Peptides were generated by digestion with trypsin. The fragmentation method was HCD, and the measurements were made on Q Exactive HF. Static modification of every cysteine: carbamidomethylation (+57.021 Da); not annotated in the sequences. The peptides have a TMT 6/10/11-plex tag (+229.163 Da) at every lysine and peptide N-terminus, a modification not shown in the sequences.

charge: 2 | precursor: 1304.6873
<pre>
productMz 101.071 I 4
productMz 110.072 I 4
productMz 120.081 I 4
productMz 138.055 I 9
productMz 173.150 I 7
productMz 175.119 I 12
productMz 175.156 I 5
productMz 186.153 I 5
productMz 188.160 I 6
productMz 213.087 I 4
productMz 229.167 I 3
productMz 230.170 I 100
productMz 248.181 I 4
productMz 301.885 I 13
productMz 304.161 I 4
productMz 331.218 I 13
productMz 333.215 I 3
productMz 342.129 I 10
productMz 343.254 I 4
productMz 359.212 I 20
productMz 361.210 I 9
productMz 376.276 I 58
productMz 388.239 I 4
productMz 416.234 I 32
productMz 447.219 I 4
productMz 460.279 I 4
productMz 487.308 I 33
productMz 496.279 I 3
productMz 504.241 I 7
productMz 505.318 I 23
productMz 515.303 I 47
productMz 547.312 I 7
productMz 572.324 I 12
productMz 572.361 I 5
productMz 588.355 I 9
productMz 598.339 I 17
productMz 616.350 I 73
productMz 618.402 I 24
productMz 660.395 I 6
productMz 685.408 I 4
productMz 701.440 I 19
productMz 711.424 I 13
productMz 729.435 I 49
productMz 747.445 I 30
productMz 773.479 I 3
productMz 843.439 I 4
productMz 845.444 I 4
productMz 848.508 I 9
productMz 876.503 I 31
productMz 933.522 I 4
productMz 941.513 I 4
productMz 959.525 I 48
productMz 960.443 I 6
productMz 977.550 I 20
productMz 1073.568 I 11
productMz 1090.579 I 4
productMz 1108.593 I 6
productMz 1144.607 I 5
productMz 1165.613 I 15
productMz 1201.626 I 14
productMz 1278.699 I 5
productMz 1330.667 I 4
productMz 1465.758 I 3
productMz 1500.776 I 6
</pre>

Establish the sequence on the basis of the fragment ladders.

Precursor m/z = 1304.6873, charge = 2+, neutral mass = 2607.360 Da.

Take water plus a proton (19.018) as the start and read the y series from the C-terminus:
y1 376.276: +357.258 = K(+229.16)
y2 505.318: +129.042 = E
y3 618.402: +113.084 = L/I
y4 747.445: +129.043 = E
y6 959.525: +212.080 = perhaps D + P (order unknown)
y7 1073.568: +114.043 = N
y8 1144.607: +71.039 = A
y9 1201.626: +57.019 = G
y10 1330.667: +129.041 = E
y12 1500.776: +170.109 = perhaps A + V, or G + L/I (order unknown)
Gap between the last y ion and the whole peptide (MH+): 1107.59 = a gap, left open

b ladder from the N-terminus, baseline proton = 1.007:
b1 359.212: +358.205 = E with the terminal +229.16
b2 416.234: +57.022 = G
b3 515.303: +99.069 = V
b4 616.350: +101.047 = T
b5 729.435: +113.085 = L/I
b6 876.503: +147.068 = F
b7 977.550: +101.047 = T
b8 1108.593: +131.043 = M
b9 1165.613: +57.020 = G
b10 1278.699: +113.086 = L/I

These steps get as far as EGVTLFTMGLEGAN{212.080}ELEK, leaving the gaps open. L stands for leucine or isoleucine, which have the same mass.

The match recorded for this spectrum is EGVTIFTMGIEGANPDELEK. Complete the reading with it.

PD weighs 212.080, for the gap of 212.080.
Its calculated mass is 2607.351 Da, and the precursor gives 2607.360.

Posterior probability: 99%
Peaks accounted for: 120.081 is immonium F, 213.087 is int(PD), 230.170 is tag ion, 331.218 is a_1, 342.129 is int(PDE), 359.212 is b_1, 376.276 is y_1, 388.239 is a_2, 416.234 is b_2, 487.308 is a_3, 505.318 is y_2, 515.303 is b_3, 588.355 is a_4, 598.339 is b_4-H2O, 616.350 is b_4, 618.402 is y_3, 701.440 is a_5, 711.424 is b_5-H2O, 729.435 is b_5, 747.445 is y_4, 845.444 is y_5-NH3, 848.508 is a_6, 876.503 is b_6, 941.513 is y_6-H2O, 959.525 is y_6, 977.550 is b_7, 1073.568 is y_7, 1090.579 is b_8-H2O, 1108.593 is b_8, 1144.607 is y_8, 1165.613 is b_9, 1201.626 is y_9, 1278.699 is b_10, 1330.667 is y_10, 1500.776 is y_12